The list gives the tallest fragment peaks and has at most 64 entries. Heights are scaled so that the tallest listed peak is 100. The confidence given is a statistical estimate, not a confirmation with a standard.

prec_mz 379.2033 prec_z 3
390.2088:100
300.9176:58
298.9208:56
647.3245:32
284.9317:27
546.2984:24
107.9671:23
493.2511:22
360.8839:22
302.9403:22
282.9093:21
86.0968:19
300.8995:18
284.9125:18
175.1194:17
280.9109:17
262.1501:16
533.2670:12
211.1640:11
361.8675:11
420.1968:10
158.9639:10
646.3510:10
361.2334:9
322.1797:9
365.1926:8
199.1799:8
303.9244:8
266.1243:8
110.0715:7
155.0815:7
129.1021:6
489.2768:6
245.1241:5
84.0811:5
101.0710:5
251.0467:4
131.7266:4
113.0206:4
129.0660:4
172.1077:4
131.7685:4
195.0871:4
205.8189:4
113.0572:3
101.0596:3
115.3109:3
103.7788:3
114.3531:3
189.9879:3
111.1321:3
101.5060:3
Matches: {"VQHGAPGVGASR": 0.99}
Theoretical neutral mass: 1134.5894 Da
Precursor mass error: -1.2 ppm
Intensity explained: 36%
Observed mass: 1134.588 Da
Identified fragments:
101.0710,imm. Q
110.0715,imm. H
175.1194,y1
245.1241,y2-NH3
262.1501,y2
266.1243,int(HGA)
322.1797,y7++
365.1926,b3
390.2088,y4
489.2768,y5
493.2511,b5
546.2984,y6
647.3245,b7

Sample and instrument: The origin of the sample is Nitrososphaera viennensis EN76. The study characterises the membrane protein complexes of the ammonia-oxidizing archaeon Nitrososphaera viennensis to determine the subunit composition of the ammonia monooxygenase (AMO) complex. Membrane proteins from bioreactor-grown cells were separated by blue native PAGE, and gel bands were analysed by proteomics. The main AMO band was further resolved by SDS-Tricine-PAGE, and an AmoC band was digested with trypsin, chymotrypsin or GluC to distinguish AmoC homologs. Conditions of this sample: strain: EN76; material: membrane fraction; medium: freshwater medium with ammonium chloride and pyruvate; setting: continuous bioreactor culture; extract: n-dodecyl-beta-D-maltoside solubilised membrane proteins, gel bands. The sample was digested using trypsin. Spectra were acquired on Q Exactive HF. The software merged each recognised isotope cluster into one peak at charge 1.